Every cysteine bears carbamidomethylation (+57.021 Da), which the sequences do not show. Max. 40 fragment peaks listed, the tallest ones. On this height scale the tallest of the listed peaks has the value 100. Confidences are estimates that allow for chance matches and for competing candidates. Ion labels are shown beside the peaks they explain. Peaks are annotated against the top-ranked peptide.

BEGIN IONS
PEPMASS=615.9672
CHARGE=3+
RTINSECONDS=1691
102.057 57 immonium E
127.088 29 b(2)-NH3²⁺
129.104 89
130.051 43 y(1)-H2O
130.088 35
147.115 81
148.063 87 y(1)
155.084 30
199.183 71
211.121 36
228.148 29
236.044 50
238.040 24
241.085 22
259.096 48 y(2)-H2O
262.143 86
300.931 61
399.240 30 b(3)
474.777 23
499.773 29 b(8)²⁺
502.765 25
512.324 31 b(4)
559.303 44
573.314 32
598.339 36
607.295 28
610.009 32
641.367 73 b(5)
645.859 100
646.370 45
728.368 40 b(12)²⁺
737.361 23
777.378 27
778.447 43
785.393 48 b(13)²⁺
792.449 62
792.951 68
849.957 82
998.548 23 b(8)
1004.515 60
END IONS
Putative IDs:
1. RIELEKNDQTNNNEE - 0.99
Modified residues: none
Molecular formula: C73H120N24O32
Monoisotopic mass: 1844.8500 Da
Precursor mass error: +16.1 ppm
Share of listed intensity explained: 29%
Cleavages seen: 7 of 14
Species: Carnobacterium divergens
Residues whose order the peaks leave open: R1-E3, K6-D8, Q9-N12

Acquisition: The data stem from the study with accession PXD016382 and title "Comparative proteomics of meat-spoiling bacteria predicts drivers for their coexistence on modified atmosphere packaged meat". Conditions of this sample: material: bacterial cells; medium: meat simulation medium; time: exponential growth phase. The protein sample was treated with trypsin for digestion. Measured on Q Exactive HF-X (HCD).